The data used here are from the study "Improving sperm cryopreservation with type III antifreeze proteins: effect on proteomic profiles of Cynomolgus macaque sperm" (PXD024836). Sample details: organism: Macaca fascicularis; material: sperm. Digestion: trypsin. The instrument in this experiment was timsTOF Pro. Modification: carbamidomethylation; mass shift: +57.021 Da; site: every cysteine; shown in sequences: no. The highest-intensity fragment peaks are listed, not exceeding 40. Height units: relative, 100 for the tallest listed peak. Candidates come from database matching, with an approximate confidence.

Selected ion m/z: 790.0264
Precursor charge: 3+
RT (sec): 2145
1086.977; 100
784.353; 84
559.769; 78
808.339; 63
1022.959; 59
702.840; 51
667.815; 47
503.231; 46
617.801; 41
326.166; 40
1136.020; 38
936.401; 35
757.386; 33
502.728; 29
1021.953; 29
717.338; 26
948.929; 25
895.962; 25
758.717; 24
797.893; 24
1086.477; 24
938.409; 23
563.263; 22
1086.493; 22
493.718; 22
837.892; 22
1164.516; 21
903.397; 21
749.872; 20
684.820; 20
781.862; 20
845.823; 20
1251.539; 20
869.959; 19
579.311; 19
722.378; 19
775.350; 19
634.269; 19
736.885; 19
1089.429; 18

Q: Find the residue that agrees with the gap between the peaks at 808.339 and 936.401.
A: The difference is 128.062, which corresponds to glutamine (Q), residue mass 128.059.

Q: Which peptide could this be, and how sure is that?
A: PVEFQEHHLSEVQNMASEEK - high

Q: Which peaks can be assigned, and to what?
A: 326.17 (b(3)); 493.72 (b(8)-18^2+); 502.73 (b(8)^2+); 563.26 (y(5)); 784.35 (p-17^3+); 808.34 (y(7)); 837.89 (b(14)^2+); 903.40 (b(15)^2+); 936.40 (y(8)); 1021.95 (y(17)^2+); 1086.49 (y(18)^2+); 1136.02 (y(19)^2+); 1164.52 (y(10)); 1251.54 (y(11))

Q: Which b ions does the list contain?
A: b3, b8, b14 and b15.

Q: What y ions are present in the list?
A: y5, y7, y8, y10, y11, y17, y18 and y19.